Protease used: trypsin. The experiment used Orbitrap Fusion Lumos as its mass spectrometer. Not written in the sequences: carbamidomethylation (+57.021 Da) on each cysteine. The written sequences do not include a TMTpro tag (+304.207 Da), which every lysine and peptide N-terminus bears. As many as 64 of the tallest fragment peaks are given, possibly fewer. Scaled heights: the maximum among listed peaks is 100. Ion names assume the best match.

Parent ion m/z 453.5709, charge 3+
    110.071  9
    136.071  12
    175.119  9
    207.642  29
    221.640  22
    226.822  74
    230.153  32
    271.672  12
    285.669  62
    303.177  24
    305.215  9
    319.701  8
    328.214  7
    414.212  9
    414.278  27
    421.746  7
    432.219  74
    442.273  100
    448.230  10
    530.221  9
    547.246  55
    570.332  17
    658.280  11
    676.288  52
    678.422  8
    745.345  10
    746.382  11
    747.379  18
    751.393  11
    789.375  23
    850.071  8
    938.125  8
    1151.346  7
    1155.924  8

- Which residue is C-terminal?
  The residue is arginine (R).

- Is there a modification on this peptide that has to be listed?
  Yes. Mods: deamidation on N5.

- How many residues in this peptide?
  The peptide has 9 residues.

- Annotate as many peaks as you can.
  - 110.07: immonium H
- 175.12: y1
- 221.64: b1++
- 285.67: b2++
- 303.18: y3
- 305.22: intact tag
- 414.21: y4-H2O
- 414.28: a1
- 432.22: y4
- 442.27: b1
- 530.22: y5-NH3
- 547.25: y5
- 570.33: b2
- 658.28: y6-H2O
- 676.29: y6
- 789.38: y7

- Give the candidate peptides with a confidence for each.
  HQLEN[Deamidated]EAGR - 99%

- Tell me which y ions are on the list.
  y1, y3, y4, y5, y6 and y7.

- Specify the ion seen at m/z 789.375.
  The ion y7 gives the peak at m/z 789.375; it corresponds to the last 7 residues (LENEAGR), charge 1+.

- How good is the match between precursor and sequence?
  The m/z calculates to 453.5710, so the error is -0.2 ppm.